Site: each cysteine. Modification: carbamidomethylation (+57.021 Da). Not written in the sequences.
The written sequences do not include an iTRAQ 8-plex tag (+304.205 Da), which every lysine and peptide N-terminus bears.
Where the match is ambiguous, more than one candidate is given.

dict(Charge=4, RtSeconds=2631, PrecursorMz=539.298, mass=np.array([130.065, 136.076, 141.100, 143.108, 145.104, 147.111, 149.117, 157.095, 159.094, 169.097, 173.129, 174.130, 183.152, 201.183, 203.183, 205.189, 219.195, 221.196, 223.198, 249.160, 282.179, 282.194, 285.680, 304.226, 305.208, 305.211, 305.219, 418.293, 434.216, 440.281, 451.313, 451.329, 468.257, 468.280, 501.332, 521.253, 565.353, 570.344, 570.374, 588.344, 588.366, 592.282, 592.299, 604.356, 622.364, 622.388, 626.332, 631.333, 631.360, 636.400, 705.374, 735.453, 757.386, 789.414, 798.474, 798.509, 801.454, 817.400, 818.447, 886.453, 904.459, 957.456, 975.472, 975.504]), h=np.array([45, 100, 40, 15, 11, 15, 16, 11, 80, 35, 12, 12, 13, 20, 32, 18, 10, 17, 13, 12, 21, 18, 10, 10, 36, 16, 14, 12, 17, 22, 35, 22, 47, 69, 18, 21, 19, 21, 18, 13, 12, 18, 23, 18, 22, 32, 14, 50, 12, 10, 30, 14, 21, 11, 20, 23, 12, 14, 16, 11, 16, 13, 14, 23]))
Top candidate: YYWSAPALYLGNK
Certainty: 99%
Other contenders: nothing close
Chemical formula: C90[13C]14H152N22[15N]2O25 | Bonds covered: 9 of 12 | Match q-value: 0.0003 | From protein: Laminin subunit alpha 2 (LAMA2, A0ABI7XR20) | Residues: 585-597 | Organism: Felis catus | Order not fixed by the main ion series: P6-Y9
Annotation: 136.076 -> immonium Y, 159.094 -> immonium W, 282.179 -> internal PAL, 305.211 -> cleaved tag, 440.281 -> a1, 451.313 -> y1, 468.280 -> b1, 565.353 -> y2, 622.388 -> y3, 631.333 -> b2, 735.453 -> y4, 789.414 -> a3, 817.400 -> b3, 886.453 -> b4-H2O, 904.459 -> b4, 957.456 -> b5-H2O, 975.472 -> b5

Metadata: The sample was obtained from Felis catus. Experimental condition: time: 7 days post-infection. The digestion used trypsin. The mass spectrometer used for acquisition was TripleTOF 5600.